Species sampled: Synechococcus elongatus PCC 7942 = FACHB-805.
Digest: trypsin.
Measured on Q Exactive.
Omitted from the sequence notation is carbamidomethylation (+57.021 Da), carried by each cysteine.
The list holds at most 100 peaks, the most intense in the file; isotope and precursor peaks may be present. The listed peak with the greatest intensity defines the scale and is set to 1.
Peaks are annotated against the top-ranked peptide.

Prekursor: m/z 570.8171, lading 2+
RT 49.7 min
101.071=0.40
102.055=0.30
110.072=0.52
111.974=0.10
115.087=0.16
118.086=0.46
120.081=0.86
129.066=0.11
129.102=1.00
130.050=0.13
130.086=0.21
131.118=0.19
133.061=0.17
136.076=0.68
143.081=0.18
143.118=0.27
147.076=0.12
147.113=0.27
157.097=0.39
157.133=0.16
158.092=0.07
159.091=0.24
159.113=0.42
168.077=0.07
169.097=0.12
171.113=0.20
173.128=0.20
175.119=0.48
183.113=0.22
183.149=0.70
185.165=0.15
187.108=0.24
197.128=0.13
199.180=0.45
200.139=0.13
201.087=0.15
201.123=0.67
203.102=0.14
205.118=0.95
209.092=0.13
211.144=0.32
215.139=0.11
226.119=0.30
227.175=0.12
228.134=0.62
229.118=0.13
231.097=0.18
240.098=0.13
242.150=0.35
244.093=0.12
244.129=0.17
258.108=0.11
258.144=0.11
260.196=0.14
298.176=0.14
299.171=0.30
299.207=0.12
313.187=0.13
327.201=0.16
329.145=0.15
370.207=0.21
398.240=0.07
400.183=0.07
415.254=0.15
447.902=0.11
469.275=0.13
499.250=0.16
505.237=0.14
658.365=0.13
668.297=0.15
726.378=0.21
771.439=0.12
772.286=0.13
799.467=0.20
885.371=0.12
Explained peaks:
118.086	y1 +V
205.118	y2 +S
415.254	y4 +PI
157.097	b2 +VG
228.134	b3 +A
327.201	b4 +V
398.240	b5 +A
469.275	b6 +A
726.378	b8 +EQ
187.108	y2-18
129.102	a2
200.139	a3
299.207	a4
242.150	internal AVA
298.176	internal PIS
299.171	internal GAVA
313.187	internal AVAA
329.145	internal AEQ
400.183	internal AAEQ
101.071	Q immonium
102.055	E immonium
Proposed sequence: VGAVAAEQPISV (prob. 0.99)
Precursor mass error: +0.9 ppm
From protein: Pyruvate kinase (Synpcc7942_0098, Q31S39)
Protein's organism: Synechococcus elongatus
Measured neutral mass: 1139.620 Da
Specificity: one end was not made by the enzyme